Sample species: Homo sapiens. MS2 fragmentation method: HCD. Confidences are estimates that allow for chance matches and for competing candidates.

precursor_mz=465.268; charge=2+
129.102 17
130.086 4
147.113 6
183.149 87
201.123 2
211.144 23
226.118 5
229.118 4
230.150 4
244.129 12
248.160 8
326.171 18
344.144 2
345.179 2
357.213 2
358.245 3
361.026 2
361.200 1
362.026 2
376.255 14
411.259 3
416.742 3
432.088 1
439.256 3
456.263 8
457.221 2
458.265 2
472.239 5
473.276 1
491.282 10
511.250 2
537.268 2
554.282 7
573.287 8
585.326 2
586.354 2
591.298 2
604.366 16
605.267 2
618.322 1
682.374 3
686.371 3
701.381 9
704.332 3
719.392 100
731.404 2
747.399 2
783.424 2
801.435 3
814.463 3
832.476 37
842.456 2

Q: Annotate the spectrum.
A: 147.113 y1 | 248.160 y2 | 376.255 y3 | 491.282 y4 | 604.366 y5 | 719.392 y6 | 832.476 y7 | 416.742 y7^2 | 211.144 b2 | 326.171 b3 | 439.256 b4 | 554.282 b5 | 682.374 b6 | 783.424 b7 | 129.102 y1-H2O | 130.086 y1-NH3 | 230.150 y2-H2O | 358.245 y3-H2O | 473.276 y4-H2O | 586.354 y5-H2O | 701.381 y6-H2O | 814.463 y7-H2O | 183.149 a2 | 411.259 a4 | 456.263 precursor-H2O^2 | 201.123 int. ID-CO | 229.118 int. ID | 244.129 int. DK | 344.144 int. DID | 345.179 int. DKT | 357.213 int. IDK | 472.239 int. DIDK

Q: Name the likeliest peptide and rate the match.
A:
- PIDIDKTK (99%)

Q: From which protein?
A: Nucleobindin-2 (NUCB2, P80303), residues 26 to 33.